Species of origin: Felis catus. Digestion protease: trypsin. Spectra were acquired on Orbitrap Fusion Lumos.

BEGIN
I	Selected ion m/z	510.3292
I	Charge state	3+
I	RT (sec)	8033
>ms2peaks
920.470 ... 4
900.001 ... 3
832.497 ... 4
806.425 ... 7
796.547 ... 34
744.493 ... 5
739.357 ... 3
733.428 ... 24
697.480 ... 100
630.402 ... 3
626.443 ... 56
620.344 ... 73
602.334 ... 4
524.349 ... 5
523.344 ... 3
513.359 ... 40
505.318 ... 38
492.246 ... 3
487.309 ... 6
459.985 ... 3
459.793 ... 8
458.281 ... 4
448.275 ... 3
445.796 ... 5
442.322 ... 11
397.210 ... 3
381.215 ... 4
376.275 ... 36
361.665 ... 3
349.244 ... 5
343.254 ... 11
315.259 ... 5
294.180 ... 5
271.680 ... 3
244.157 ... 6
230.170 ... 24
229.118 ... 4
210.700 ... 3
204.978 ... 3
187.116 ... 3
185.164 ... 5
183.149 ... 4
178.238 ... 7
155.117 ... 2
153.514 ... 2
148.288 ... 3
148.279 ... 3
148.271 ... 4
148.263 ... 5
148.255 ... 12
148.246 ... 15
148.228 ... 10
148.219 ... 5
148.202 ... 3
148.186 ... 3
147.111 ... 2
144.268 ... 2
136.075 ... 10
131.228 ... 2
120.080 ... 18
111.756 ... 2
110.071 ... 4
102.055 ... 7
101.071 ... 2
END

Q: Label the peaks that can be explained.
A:
y1 +K(tmt) 376.275
y2 +E 505.318
y3 +D 620.344
y4 +I 733.428
y5 +V 832.497
b1 +(tmt)-L 343.254
b2 +V 442.322
b3 +A 513.359
b4 +I 626.443
b5 +A 697.480
b6 +V 796.547
y2-H2O 487.309
y2-H2O 2+ 244.157
y3-H2O 602.334
a1 315.259
ID internal 229.118
imm E 102.055
cleaved tag 230.170

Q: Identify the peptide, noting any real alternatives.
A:
1. (tmt)-LVAIAVIDEK(tmt) - high, 99%

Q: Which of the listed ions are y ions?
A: y1, y2, y3, y4 and y5.

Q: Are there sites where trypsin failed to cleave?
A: No missed sites.